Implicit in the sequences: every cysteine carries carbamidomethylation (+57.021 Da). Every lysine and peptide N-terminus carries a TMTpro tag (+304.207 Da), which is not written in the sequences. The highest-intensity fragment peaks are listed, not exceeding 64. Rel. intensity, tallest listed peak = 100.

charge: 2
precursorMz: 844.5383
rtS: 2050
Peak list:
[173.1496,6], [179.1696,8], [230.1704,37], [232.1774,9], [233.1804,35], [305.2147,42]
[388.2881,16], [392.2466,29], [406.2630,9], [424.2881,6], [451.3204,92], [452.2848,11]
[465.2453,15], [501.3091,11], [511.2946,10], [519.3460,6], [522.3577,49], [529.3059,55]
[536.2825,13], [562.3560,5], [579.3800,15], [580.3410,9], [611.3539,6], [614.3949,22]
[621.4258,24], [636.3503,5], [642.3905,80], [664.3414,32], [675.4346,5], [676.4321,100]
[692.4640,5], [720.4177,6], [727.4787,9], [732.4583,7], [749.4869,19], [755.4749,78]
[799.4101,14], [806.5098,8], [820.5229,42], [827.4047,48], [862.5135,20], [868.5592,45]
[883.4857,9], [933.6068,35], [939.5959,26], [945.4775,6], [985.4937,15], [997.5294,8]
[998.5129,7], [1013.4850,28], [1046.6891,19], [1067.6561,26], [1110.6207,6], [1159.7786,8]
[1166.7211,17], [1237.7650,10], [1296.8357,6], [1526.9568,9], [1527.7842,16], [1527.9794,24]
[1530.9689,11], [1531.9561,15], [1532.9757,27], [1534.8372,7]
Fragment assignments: 451.3204: y1; 522.3577: y2; 621.4258: y3; 749.4869: y4; 820.5229: y5; 933.6068: y6; 1046.6891: y7; 1159.7786: y8; 1296.8357: y9; 392.2466: b1; 529.3059: b2; 642.3905: b3; 755.4749: b4; 868.5592: b5; 939.5959: b6; 1067.6561: b7; 1166.7211: b8; 1237.7650: b9; 732.4583: y4-NH3; 511.2946: b2-H2O; 501.3091: a2; 614.3949: a3; 727.4787: a4; 305.2147: intact tag
Peptide call: SHLIIAQVAK, firm
Modified residues: only the fixed ones | Elemental formula: C65[13C]14H136N16[15N]4O19 | Precursor mass error: -1.3 ppm | Matched intensity: 54% | Protein match: Biotinidase (BTD, P43251) | Precursor neutral mass: 1687.062 Da | Order not shown by the fragments: none

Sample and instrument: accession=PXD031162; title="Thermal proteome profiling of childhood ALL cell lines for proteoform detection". Species of origin: Homo sapiens. Enzyme used for proteolysis: trypsin. Data were collected with HCD fragmentation on Q Exactive HF.